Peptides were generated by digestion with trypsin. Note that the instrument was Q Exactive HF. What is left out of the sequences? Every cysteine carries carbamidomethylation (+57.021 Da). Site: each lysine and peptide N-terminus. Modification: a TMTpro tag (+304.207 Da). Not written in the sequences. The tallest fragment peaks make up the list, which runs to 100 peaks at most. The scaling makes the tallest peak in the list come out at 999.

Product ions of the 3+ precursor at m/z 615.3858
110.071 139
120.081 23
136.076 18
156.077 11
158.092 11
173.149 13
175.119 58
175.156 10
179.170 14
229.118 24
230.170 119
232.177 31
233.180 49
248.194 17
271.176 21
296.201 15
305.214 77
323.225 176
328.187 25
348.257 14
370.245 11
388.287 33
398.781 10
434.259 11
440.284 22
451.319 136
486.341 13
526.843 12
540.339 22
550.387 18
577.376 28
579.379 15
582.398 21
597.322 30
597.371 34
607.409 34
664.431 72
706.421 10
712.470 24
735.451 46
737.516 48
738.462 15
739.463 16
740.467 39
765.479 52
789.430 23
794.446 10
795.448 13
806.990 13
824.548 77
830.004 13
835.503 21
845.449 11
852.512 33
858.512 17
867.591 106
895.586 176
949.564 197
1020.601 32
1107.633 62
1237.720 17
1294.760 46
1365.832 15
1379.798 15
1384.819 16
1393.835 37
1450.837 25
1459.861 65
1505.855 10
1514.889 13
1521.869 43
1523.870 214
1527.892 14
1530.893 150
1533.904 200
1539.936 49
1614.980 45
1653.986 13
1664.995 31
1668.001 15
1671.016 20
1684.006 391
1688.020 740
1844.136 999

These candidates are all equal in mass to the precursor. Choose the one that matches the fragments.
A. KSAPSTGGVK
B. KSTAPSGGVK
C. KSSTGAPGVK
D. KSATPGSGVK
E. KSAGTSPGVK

A, that is, KSAPSTGGVK. The b and y ion matches total 15 for A, 11 for B, 10 for C, 12 for D and 12 for E.

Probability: 0.99
Assignments:
| m/z | ion |
|---|---|
| 451.319 | y1 +K |
| 550.387 | y2 +V |
| 607.409 | y3 +G |
| 664.431 | y4 +G |
| 765.479 | y5 +T |
| 852.512 | y6 +S |
| 949.564 | y7 +P |
| 1020.601 | y8 +A |
| 1107.633 | y9 +S |
| 737.516 | b1 +K |
| 824.548 | b2 +S |
| 895.586 | b3 +A |
| 540.339 | b5++ +PS |
| 1294.760 | b8 +TGG |
| 1393.835 | b9 +V |
| 867.591 | a3 |
| 1365.832 | a9 |
| 1844.136 | prec |
| 305.214 | tag ion |